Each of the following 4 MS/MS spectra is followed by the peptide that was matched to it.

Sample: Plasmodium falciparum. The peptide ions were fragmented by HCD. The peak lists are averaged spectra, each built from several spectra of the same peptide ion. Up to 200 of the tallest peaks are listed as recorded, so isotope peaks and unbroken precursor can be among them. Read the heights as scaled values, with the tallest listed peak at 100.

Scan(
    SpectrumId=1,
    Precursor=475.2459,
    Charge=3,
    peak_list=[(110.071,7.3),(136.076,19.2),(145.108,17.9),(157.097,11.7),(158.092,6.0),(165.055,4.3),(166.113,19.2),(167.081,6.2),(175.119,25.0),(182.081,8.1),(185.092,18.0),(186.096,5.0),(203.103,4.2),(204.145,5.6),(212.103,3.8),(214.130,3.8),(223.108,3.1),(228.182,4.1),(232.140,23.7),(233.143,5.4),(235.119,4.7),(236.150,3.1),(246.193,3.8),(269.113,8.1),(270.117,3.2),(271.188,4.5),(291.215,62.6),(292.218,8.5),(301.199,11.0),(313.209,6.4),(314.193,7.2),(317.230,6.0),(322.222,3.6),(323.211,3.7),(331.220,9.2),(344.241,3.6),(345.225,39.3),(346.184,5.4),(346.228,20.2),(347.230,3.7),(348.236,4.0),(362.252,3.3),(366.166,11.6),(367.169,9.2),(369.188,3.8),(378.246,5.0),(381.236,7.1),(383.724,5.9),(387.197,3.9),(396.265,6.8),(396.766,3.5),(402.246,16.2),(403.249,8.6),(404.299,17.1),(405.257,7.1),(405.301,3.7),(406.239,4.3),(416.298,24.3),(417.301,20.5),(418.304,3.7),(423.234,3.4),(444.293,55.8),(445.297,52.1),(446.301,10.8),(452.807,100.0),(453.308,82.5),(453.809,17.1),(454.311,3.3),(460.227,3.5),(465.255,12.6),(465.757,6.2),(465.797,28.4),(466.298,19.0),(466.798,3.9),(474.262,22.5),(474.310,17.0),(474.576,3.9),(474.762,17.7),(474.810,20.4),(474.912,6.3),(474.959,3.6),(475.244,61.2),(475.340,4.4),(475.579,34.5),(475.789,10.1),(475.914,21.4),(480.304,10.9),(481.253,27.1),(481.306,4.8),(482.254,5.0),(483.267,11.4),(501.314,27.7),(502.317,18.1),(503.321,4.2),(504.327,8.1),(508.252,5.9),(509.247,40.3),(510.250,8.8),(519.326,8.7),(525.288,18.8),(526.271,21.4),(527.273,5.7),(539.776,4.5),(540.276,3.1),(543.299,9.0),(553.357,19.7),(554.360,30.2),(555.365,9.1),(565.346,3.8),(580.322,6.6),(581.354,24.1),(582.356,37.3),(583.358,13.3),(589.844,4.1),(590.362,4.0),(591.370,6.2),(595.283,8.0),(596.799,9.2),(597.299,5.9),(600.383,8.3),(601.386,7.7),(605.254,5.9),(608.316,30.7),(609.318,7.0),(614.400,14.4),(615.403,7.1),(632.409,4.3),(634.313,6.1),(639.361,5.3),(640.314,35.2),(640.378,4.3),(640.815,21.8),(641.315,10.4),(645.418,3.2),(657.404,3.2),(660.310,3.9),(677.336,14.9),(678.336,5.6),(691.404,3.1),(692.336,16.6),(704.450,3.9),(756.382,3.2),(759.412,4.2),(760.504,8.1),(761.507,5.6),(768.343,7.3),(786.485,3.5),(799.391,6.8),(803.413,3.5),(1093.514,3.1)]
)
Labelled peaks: 175.119 is y1 +R | 331.220 is y2 +R | 166.113 is y2++ | 543.299 is y4 +PD | 539.776 is y8++ | 596.799 is y9++ +N | 232.140 is b1 +(+144.10)-S | 346.184 is b2 +N | 509.247 is b3 +Y | 608.316 is b4 +V | 768.343 is b5 +C(+57.02) | 1093.514 is b8 +IPD | 158.092 is y1-NH3 | 313.209 is y2-H2O | 314.193 is y2-NH3 | 525.288 is y4-H2O | 526.271 is y4-NH3 | 639.361 is y5-NH3 | 799.391 is y6-NH3 | 204.145 is a1 | 481.253 is a3 | 580.322 is a4 | 475.244 is parent+++ | 369.188 is PDR internal | 136.076 is Y immonium | 145.108 is tag ion | 233.143 is b1 M+1 | 475.579 is parent+++ M+1 | 475.914 is parent+++ M+2 | 482.254 is a3 M+1 | 510.250 is b3 M+1 | 527.273 is y4-NH3 M+1 | 540.276 is y8++ M+1 | 597.299 is y9++ M+1 | 609.318 is b4 M+1
Ranked matches:
1. (+144.10)-SNYVC(+57.02)IPDRR, 99%
Stretches of unproven order: P7-D8

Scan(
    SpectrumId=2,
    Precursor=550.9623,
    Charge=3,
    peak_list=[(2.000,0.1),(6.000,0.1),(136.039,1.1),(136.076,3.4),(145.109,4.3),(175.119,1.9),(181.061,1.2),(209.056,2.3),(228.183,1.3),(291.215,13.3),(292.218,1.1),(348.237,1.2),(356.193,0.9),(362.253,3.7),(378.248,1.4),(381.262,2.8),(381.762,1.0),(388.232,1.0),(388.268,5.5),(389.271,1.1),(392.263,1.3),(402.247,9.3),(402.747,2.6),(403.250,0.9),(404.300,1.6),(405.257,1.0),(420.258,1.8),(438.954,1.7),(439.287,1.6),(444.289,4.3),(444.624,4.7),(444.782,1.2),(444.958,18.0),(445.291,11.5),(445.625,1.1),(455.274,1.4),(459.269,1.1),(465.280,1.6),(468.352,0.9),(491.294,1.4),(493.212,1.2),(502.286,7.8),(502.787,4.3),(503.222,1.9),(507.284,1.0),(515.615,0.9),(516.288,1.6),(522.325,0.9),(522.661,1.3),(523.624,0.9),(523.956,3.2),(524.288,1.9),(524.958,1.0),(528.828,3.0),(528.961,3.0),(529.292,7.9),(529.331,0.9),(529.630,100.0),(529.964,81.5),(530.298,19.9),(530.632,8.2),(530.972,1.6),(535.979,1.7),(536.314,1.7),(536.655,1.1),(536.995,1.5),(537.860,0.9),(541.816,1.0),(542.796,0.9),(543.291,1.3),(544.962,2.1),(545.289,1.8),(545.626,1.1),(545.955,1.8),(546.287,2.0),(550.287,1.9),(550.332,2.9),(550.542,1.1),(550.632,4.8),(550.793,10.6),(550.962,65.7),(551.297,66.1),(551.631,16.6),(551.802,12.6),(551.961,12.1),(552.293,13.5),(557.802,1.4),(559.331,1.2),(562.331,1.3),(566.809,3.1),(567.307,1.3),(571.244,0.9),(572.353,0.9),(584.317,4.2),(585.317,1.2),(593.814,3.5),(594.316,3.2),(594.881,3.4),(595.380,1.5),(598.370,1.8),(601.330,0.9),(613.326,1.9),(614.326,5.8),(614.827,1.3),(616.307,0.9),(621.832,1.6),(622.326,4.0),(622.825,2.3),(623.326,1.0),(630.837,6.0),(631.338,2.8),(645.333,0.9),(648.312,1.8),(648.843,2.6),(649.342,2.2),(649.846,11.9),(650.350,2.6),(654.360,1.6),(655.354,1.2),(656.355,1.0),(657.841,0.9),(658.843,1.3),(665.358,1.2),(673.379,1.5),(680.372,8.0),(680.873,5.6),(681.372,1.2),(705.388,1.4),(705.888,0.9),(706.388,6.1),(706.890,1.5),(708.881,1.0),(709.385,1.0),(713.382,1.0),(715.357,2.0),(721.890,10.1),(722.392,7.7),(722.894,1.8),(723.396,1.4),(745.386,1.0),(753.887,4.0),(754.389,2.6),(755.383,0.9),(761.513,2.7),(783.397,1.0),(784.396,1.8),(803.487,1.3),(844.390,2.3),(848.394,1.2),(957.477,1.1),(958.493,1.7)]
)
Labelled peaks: 291.215 is y1 +K(+144.10) | 420.258 is y2 +E | 803.487 is y5 +LNR | 402.247 is y5++ | 502.286 is y7++ +AE | 566.809 is y8++ +E | 630.837 is y9++ +Q | 680.372 is y10++ +V | 648.312 is b4 | 848.394 is b6 +AE | 559.331 is y3-NH3 | 673.379 is y4-NH3 | 557.802 is y8-H2O++ | 621.832 is y9-H2O++ | 622.326 is y9-NH3++ | 455.274 is b3-CH4SO | 584.317 is b4-CH4SO | 655.354 is b5-CH4SO | 784.396 is b6-CH4SO | 529.630 is parent-CH4SO+++ | 544.962 is parent-H2O+++ | 545.289 is parent-NH3+++ | 550.962 is parent+++ | 145.109 is tag ion | 292.218 is y1 M+1 | 402.747 is y5++ M+1 | 403.250 is y5++ M+2 | 502.787 is y7++ M+1 | 529.964 is parent-CH4SO+++ M+1 | 530.298 is parent-CH4SO+++ M+2 | 530.632 is parent-CH4SO+++ M+3 | 545.626 is parent-NH3+++ M+1 | 545.955 is parent-NH3+++ M+2 | 546.287 is parent-NH3+++ M+3 | 551.297 is parent+++ M+1 | 551.631 is parent+++ M+2 | 551.961 is parent+++ M+3 | 567.307 is y8++ M+1 | 585.317 is b4-CH4SO M+1 | 622.825 is y9-NH3++ M+1 | 623.326 is y9-NH3++ M+2 | 631.338 is y9++ M+1 | 656.355 is b5-CH4SO M+1 | 680.873 is y10++ M+1 | 681.372 is y10++ M+2
Ranked matches:
1. (+144.10)-M(+15.99)VQEAELNREK(+144.10), 99%
Stretches of unproven order: A5-E6, L7-R9

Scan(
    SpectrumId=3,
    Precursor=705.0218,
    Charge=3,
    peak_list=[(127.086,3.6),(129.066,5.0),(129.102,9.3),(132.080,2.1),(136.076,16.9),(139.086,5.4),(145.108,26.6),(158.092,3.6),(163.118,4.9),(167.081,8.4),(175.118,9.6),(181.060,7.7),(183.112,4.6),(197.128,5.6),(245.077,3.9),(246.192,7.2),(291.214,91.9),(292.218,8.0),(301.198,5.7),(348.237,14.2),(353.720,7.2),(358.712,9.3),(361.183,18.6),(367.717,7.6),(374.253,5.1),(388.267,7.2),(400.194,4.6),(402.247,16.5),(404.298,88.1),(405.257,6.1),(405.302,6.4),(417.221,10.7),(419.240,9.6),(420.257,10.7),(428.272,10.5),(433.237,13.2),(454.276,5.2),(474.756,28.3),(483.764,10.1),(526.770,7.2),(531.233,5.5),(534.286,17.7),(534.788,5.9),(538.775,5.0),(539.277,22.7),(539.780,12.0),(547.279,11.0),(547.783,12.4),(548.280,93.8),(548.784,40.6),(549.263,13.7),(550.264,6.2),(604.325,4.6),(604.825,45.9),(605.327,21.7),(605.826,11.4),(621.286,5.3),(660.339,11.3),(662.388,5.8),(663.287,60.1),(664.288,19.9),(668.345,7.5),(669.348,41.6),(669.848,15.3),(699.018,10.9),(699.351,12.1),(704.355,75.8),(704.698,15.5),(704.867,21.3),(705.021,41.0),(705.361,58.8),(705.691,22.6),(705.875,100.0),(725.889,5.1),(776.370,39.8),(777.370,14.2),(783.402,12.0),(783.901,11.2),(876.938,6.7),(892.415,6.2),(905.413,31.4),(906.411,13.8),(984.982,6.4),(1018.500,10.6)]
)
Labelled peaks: 175.118 is y1 +R | 417.221 is y3 +NQ | 663.287 is y5 +DM | 776.370 is y6 +I | 905.413 is y7 +E | 1018.500 is y8 +L | 876.938 is y13++ | 361.183 is b2 +(+144.10)-TD | 367.717 is b4++ +K(+144.10)T | 433.237 is b5++ +M | 483.764 is b6++ +T | 604.825 is b8++ +EL | 669.348 is b9++ +E | 725.889 is b10++ +I | 783.402 is b11++ +D | 158.092 is y1-NH3 | 400.194 is y3-NH3 | 531.233 is y4-NH3 | 358.712 is b4-H2O++ | 474.756 is b6-H2O++ | 539.277 is b7-H2O++ | 660.339 is b9-H2O++ | 699.018 is parent-H2O+++ | 705.021 is parent+++ | 374.253 is K(+144.10)T internal | 145.108 is tag ion | 539.780 is b7-H2O++ M+1 | 605.327 is b8++ M+1 | 605.826 is b8++ M+2 | 664.288 is y5 M+1 | 669.848 is b9++ M+1 | 699.351 is parent-H2O+++ M+1 | 705.361 is parent+++ M+1 | 705.691 is parent+++ M+2 | 777.370 is y6 M+1 | 783.901 is b11++ M+1 | 906.411 is y7 M+1
Ranked matches:
1. (+144.10)-TDK(+144.10)TMTELEIDMNQR, 99%
Stretches of unproven order: T1-D2, K3-T4, N13-Q14

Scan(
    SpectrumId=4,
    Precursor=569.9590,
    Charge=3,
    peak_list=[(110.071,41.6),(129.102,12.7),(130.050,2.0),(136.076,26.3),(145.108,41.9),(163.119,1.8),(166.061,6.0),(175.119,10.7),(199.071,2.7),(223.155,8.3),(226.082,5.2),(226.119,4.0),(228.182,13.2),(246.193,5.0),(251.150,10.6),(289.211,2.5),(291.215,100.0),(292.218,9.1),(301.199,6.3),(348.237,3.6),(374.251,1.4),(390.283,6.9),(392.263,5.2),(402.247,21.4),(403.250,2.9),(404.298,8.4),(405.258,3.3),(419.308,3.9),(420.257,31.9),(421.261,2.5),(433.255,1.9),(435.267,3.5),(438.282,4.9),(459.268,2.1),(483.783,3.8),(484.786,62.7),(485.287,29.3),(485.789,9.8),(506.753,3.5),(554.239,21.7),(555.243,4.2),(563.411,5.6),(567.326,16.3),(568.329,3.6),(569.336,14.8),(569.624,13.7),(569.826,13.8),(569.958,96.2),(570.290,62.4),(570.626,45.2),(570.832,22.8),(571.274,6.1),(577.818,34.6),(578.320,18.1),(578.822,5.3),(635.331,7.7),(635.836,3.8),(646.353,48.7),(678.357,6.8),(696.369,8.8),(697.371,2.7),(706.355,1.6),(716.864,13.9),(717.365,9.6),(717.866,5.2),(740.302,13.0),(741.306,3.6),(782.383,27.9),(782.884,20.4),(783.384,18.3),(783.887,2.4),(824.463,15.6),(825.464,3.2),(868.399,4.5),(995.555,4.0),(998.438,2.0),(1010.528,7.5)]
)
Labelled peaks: 291.215 is y1 +K(+144.10) | 420.257 is y2 +E | 567.326 is y3 +F | 696.369 is y4 +E | 484.786 is y5++ +K(+144.10) | 577.818 is y7++ +AD | 635.331 is y8++ +D | 716.864 is y9++ +Y | 554.239 is b3 +(+144.10)-MYD | 740.302 is b5 +AD | 506.753 is b6++ +K(+144.10) | 402.247 is y2-H2O | 678.357 is y4-H2O | 569.958 is parent+++ | 459.268 is ADK(+144.10) internal | 136.076 is Y immonium | 145.108 is tag ion | 292.218 is y1 M+1 | 403.250 is y2-H2O M+1 | 421.261 is y2 M+1 | 485.287 is y5++ M+1 | 485.789 is y5++ M+2 | 555.243 is b3 M+1 | 568.329 is y3 M+1 | 570.290 is parent+++ M+1 | 570.626 is parent+++ M+2 | 578.320 is y7++ M+1 | 578.822 is y7++ M+2 | 635.836 is y8++ M+1 | 697.371 is y4 M+1 | 717.365 is y9++ M+1 | 717.866 is y9++ M+2 | 741.306 is b5 M+1
Ranked matches:
1. (+144.10)-MYDADK(+144.10)EFEK(+144.10), 99%
Stretches of unproven order: A4-D5